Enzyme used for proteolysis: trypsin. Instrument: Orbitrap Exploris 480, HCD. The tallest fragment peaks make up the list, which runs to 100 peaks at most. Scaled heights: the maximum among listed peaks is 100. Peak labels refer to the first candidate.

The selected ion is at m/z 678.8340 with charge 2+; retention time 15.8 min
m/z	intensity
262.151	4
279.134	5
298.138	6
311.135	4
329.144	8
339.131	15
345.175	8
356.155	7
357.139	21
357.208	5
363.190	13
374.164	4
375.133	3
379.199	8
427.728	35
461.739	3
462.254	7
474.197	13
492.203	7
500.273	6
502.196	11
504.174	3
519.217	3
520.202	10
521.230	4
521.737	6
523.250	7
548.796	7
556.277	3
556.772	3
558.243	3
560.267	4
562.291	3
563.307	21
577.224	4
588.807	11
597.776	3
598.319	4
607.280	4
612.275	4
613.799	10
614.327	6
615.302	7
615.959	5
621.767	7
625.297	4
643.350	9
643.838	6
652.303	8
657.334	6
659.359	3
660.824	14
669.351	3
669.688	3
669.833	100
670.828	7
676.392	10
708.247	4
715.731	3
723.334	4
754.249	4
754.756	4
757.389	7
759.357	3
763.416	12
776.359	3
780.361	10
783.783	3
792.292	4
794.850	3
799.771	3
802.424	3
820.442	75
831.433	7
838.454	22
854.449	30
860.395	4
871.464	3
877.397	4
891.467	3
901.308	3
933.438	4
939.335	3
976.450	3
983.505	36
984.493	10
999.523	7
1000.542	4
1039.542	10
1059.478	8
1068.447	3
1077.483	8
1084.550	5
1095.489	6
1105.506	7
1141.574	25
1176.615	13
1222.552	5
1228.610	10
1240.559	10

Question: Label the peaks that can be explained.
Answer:
669.833 → precursor-H2O(2+)
820.442 → y8
983.505 → y9
1141.574 → y11
563.307 → y5
357.139 → b4-NH3
363.190 → y3
763.416 → y7
1228.610 → y12
520.202 → b5-NH3
676.392 → y6
345.175 → y3-H2O
462.254 → y4
1105.506 → b11-H2O
356.155 → b4-H2O
1084.550 → y10
374.164 → b4
577.224 → b6-NH3
877.397 → b9-H2O
802.424 → y8-H2O
776.359 → b8-H2O
562.291 → y11-H2O(2+)
659.359 → y6-NH3
519.217 → b5-H2O

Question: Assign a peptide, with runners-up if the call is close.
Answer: {"QSGTYGSITVESK": "99%"}